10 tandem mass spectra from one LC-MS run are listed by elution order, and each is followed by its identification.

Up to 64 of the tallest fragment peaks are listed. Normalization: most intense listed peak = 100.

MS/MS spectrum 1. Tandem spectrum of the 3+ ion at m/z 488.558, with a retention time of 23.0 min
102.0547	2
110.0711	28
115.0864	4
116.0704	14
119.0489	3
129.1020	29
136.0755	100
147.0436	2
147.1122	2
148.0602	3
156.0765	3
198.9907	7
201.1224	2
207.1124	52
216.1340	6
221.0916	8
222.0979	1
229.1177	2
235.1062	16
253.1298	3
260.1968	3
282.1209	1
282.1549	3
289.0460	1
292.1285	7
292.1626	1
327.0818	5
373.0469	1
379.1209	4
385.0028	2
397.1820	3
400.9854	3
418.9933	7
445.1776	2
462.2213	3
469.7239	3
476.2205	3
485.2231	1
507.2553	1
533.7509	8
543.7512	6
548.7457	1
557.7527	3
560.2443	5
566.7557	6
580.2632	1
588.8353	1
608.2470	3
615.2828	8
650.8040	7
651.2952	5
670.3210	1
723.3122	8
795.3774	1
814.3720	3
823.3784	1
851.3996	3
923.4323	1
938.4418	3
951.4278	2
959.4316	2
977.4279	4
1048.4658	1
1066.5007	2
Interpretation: YAYGASKYYGSHP
Estimated confidence: very strong
Backbone bonds with an ion: 10 of 12; Measured neutral mass: 1462.652 Da
Ion assignments: [(110.0711, "imm(H)"), (116.0704, "y1"), (136.0755, "imm(Y)"), (207.1124, "a2"), (216.1340, "int SK"), (221.0916, "int YG"), (235.1062, "b2"), (253.1298, "y2"), (282.1209, "int GSH"), (292.1285, "int AYG"), (397.1820, "y4"), (469.7239, "y8^2"), (533.7509, "y10^2"), (560.2443, "y5"), (615.2828, "y11^2"), (650.8040, "y12^2"), (723.3122, "y6"), (851.3996, "y7"), (938.4418, "y8"), (1048.4658, "y10-H2O"), (1066.5007, "y10")]

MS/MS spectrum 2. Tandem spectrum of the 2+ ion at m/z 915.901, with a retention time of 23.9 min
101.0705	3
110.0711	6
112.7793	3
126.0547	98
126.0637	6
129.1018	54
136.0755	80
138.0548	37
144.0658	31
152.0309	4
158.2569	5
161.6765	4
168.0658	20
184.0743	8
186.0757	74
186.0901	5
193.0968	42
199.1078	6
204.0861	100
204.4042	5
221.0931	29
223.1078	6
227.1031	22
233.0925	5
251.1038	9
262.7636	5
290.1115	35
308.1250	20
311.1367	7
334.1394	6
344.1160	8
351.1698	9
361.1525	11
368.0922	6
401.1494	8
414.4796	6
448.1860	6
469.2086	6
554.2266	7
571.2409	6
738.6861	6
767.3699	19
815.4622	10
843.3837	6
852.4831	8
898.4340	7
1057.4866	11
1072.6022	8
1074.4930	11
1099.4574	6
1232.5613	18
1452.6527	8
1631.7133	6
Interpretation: GYSAGYSAGSYKGNQYSA
Estimated confidence: strong
Backbone bonds with an ion: 6 of 17; Measured neutral mass: 1829.787 Da
Ion assignments: [(101.0705, "imm(Q)"), (136.0755, "imm(Y)"), (193.0968, "a2"), (221.0931, "b2"), (290.1115, "b3-H2O"), (308.1250, "b3"), (361.1525, "b4-H2O"), (767.3699, "y7"), (1074.4930, "y10"), (1232.5613, "y12"), (1452.6527, "y14")]

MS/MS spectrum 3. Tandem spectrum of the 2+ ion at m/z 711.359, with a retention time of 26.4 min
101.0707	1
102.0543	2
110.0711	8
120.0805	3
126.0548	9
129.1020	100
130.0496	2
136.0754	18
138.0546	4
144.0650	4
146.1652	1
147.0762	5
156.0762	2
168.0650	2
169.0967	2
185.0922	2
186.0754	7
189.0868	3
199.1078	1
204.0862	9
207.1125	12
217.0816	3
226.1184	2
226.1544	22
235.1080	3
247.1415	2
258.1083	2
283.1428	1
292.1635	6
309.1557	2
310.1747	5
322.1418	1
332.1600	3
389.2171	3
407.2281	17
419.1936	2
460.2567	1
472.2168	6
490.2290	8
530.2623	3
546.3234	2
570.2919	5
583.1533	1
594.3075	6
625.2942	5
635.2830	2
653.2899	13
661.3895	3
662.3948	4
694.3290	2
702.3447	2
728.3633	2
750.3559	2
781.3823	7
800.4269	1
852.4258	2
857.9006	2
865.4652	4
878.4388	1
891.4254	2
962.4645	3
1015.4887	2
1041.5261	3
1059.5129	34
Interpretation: AYKPAYSAYPKY
Estimated confidence: very strong
Backbone bonds with an ion: 9 of 11; Measured neutral mass: 1420.703 Da
Ion assignments: [(136.0754, "imm(Y)"), (207.1125, "a2"), (235.1080, "b2"), (292.1635, "y2-H2O"), (310.1747, "y2"), (322.1418, "int AYS"), (332.1600, "int PAY"), (389.2171, "y3-H2O"), (407.2281, "y3"), (419.1936, "int PAYS"), (460.2567, "b4"), (490.2290, "int PAYSA"), (530.2623, "y9^2"), (570.2919, "y4"), (594.3075, "y10^2"), (653.2899, "int PAYSAY"), (702.3447, "p-H2O^2"), (728.3633, "y6"), (781.3823, "b7"), (852.4258, "b8"), (891.4254, "y7"), (962.4645, "y8"), (1015.4887, "b9"), (1059.5129, "y9")]

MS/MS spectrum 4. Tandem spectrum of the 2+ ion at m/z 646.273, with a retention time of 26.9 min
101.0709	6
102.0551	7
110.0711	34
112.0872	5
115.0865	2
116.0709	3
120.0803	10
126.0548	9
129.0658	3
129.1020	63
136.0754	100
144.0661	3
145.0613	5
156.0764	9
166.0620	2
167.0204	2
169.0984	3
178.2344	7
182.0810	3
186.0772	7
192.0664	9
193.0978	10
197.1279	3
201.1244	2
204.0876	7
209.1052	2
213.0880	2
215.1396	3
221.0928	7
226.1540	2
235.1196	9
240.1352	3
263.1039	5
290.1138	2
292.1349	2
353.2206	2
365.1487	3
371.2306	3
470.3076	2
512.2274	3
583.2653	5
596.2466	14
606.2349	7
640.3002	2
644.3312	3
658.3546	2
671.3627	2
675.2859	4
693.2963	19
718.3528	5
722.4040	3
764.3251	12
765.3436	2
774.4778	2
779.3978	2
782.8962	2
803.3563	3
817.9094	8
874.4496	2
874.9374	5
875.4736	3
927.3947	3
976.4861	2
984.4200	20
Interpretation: SGYGYAPHGGYY
Estimated confidence: very strong
Backbone bonds with an ion: 7 of 11; Measured neutral mass: 1290.531 Da
Ion assignments: [(110.0711, "imm(H)"), (136.0754, "imm(Y)"), (145.0613, "b2"), (169.0984, "int AP"), (182.0810, "y1"), (193.0978, "int GY-CO"), (221.0928, "int GY"), (235.1196, "int PH"), (290.1138, "b3-H2O"), (365.1487, "b4"), (512.2274, "int PHGGY"), (596.2466, "y5"), (693.2963, "y6"), (764.3251, "y7"), (927.3947, "y8"), (984.4200, "y9")]

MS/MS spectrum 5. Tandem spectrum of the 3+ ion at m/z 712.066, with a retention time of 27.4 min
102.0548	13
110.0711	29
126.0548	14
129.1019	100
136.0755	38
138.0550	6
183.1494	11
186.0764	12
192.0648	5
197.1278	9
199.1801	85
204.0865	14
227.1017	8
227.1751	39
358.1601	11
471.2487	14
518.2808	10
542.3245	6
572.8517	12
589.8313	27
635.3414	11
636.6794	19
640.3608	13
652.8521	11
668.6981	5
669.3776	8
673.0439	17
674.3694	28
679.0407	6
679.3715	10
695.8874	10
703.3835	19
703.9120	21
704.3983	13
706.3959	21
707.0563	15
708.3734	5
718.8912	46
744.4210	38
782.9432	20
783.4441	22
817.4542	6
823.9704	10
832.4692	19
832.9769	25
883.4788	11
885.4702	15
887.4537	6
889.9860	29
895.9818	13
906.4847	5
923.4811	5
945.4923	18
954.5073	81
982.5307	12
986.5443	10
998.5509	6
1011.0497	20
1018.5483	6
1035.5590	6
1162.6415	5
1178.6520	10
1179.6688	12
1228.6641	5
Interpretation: LLEDVKHAELNKPRMNKV
Estimated confidence: very strong
Backbone bonds with an ion: 10 of 17; Measured neutral mass: 2133.176 Da
Ion assignments: [(102.0548, "imm(E)"), (110.0711, "imm(H)"), (199.1801, "a2"), (227.1751, "b2"), (358.1601, "int LED"), (471.2487, "b4"), (518.2808, "b9^2"), (674.3694, "y17^3"), (695.8874, "b12^2"), (706.3959, "p-NH3^3"), (718.8912, "y12^2"), (744.4210, "y6"), (782.9432, "y13^2"), (783.4441, "y13^2 13C"), (817.4542, "b7-H2O"), (823.9704, "y14-NH3^2"), (832.4692, "y14^2"), (832.9769, "y14^2 13C"), (889.9860, "y15^2"), (945.4923, "y16-H2O^2"), (954.5073, "y16^2"), (986.5443, "y8"), (1011.0497, "y17^2"), (1035.5590, "b9"), (1228.6641, "y10")]

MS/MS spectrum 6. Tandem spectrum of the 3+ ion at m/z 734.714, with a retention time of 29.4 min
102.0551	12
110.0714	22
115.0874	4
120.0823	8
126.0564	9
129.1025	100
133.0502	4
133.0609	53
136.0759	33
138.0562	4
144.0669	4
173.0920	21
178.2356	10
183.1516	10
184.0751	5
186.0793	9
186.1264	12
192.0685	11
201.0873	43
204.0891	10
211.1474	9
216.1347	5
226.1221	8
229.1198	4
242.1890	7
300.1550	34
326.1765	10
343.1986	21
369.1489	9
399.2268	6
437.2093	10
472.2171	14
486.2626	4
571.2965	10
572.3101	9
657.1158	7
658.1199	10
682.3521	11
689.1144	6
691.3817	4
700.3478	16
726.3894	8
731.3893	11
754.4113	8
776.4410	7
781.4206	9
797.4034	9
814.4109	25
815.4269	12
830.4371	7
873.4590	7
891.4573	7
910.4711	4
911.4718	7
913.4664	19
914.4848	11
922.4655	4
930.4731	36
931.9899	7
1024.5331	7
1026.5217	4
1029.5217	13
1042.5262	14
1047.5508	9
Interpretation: AEVVSKSASSTLEVNKNDPLN
Estimated confidence: very strong
Backbone bonds with an ion: 10 of 20; Measured neutral mass: 2201.120 Da
Ion assignments: [(102.0551, "imm(E)"), (133.0609, "y1"), (173.0920, "a2"), (201.0873, "b2"), (229.1198, "y2-NH3"), (300.1550, "b3"), (326.1765, "y3-NH3"), (343.1986, "y3"), (399.2268, "b4"), (472.2171, "int NKND"), (486.2626, "b5"), (682.3521, "y6-H2O"), (754.4113, "b8-H2O"), (814.4109, "y7"), (913.4664, "y8"), (930.4731, "b18^2"), (1026.5217, "b20-H2O^2"), (1029.5217, "b11-H2O"), (1042.5262, "y9"), (1047.5508, "b11")]

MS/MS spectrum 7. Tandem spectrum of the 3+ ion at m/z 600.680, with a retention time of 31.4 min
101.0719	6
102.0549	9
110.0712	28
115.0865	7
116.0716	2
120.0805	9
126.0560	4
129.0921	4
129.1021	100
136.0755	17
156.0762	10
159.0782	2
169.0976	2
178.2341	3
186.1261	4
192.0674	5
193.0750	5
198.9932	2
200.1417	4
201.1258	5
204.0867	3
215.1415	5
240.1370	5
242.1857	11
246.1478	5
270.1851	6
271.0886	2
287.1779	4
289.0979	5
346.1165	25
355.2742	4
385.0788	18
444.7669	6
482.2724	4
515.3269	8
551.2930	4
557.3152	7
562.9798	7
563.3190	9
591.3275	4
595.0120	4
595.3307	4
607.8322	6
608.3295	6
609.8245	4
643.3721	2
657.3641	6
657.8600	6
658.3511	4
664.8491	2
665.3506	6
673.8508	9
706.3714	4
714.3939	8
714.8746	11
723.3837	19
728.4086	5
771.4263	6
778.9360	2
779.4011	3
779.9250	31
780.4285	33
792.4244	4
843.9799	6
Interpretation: IKLVQTNDLRHHVNL
Estimated confidence: very strong
Backbone bonds with an ion: 9 of 14; Measured neutral mass: 1799.018 Da
Ion assignments: [(101.0719, "imm(Q)"), (110.0712, "imm(H)"), (242.1857, "b2"), (246.1478, "y2"), (355.2742, "b3"), (444.7669, "y7^2"), (482.2724, "y4"), (595.0120, "p-NH3^3"), (609.8245, "y10^2"), (664.8491, "y11-H2O^2"), (673.8508, "y11^2"), (714.8746, "y12-NH3^2"), (723.3837, "y12^2"), (728.4086, "b12^2"), (771.4263, "y13-NH3^2"), (779.9250, "y13^2"), (780.4285, "y13^2 13C"), (843.9799, "y14^2")]

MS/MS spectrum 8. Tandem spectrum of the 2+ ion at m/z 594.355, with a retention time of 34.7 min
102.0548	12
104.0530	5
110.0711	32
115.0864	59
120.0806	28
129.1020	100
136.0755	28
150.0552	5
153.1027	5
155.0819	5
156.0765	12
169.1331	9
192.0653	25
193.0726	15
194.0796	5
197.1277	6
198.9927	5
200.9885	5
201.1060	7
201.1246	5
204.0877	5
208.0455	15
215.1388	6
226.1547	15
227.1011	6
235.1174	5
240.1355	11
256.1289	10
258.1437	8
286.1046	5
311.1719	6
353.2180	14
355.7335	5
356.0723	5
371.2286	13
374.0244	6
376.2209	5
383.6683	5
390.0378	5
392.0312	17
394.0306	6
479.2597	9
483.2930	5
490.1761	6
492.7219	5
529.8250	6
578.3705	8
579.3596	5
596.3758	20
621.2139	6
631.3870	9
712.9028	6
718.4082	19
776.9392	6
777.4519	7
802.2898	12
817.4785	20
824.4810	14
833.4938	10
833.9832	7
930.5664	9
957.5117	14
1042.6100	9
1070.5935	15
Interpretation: (+42.01)-SKLVSGVVAASK
Estimated confidence: very strong
Backbone bonds with an ion: 6 of 11; Measured neutral mass: 1186.695 Da
Ion assignments: [(102.0548, "a1"), (129.1020, "y1-H2O"), (240.1355, "b2-H2O"), (258.1437, "b2"), (353.2180, "b3-H2O"), (371.2286, "b3"), (376.2209, "y4"), (529.8250, "y11^2"), (631.3870, "y7"), (718.4082, "y8"), (817.4785, "y9"), (930.5664, "y10")]

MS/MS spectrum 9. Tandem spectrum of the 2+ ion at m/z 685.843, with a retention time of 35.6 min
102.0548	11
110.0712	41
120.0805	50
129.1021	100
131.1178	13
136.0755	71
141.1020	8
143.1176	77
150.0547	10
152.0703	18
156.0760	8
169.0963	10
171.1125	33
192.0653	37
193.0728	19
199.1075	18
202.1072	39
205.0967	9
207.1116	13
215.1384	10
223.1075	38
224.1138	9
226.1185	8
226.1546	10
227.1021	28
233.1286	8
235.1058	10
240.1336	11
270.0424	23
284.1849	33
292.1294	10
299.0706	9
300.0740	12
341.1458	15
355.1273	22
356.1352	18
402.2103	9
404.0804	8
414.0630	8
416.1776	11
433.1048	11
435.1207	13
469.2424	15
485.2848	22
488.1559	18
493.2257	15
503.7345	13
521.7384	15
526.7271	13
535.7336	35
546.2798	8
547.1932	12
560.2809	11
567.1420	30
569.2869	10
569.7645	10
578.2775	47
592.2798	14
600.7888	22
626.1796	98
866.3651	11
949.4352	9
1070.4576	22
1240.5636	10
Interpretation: GLPENKM(+15.99)YSFGL-(-0.98)
Estimated confidence: strong
Backbone bonds with an ion: 4 of 11; Measured neutral mass: 1369.671 Da
Ion assignments: [(102.0548, "imm(E)"), (120.0805, "imm(F)"), (131.1178, "y1"), (136.0755, "imm(Y)"), (143.1176, "a2"), (171.1125, "b2"), (292.1294, "int SFG"), (341.1458, "int PEN"), (469.2424, "int PENK"), (592.2798, "b10^2"), (600.7888, "y10^2"), (949.4352, "b8"), (1240.5636, "b11")]

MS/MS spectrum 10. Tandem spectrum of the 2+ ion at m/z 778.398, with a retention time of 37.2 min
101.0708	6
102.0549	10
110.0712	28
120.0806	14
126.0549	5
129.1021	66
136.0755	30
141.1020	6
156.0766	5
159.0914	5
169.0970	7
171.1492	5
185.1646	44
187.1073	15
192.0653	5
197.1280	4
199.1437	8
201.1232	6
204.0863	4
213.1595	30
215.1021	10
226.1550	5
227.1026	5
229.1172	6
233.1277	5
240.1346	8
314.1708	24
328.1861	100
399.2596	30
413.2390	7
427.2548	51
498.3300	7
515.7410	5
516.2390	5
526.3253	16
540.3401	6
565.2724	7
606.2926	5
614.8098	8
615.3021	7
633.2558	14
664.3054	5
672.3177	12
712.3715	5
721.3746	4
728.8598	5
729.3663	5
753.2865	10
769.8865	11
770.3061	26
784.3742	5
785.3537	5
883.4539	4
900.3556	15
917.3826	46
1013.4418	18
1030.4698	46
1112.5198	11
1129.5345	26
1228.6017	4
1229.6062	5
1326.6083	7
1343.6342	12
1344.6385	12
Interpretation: VLDVVIFHRDDNN
Estimated confidence: very strong
Backbone bonds with an ion: 9 of 12; Measured neutral mass: 1554.781 Da
Ion assignments: [(110.0712, "imm(H)"), (120.0806, "imm(F)"), (171.1492, "int VV-CO"), (185.1646, "a2"), (187.1073, "int DV-CO"), (199.1437, "int VV"), (201.1232, "int LD-CO"), (213.1595, "b2"), (215.1021, "int DV"), (229.1172, "int LD"), (314.1708, "int DVV"), (328.1861, "b3"), (399.2596, "a4"), (427.2548, "b4"), (498.3300, "a5"), (515.7410, "y8^2"), (516.2390, "y8^2 13C"), (526.3253, "b5"), (565.2724, "y9^2"), (606.2926, "y10-NH3^2"), (614.8098, "y10^2"), (633.2558, "y5"), (672.3177, "y11^2"), (712.3715, "b12^2"), (728.8598, "y12^2"), (729.3663, "y12^2 13C"), (753.2865, "y6-NH3"), (769.8865, "p-NH3^2"), (770.3061, "y6"), (900.3556, "y7-NH3"), (917.3826, "y7"), (1013.4418, "y8-NH3"), (1030.4698, "y8"), (1112.5198, "y9-NH3"), (1129.5345, "y9"), (1228.6017, "y10"), (1229.6062, "y10 13C"), (1326.6083, "y11-NH3"), (1343.6342, "y11"), (1344.6385, "y11 13C")]

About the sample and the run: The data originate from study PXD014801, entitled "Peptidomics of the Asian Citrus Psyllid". Sample from Diaphorina citri. Enzyme field: none; sample not digested. Instrument | Orbitrap Fusion Lumos.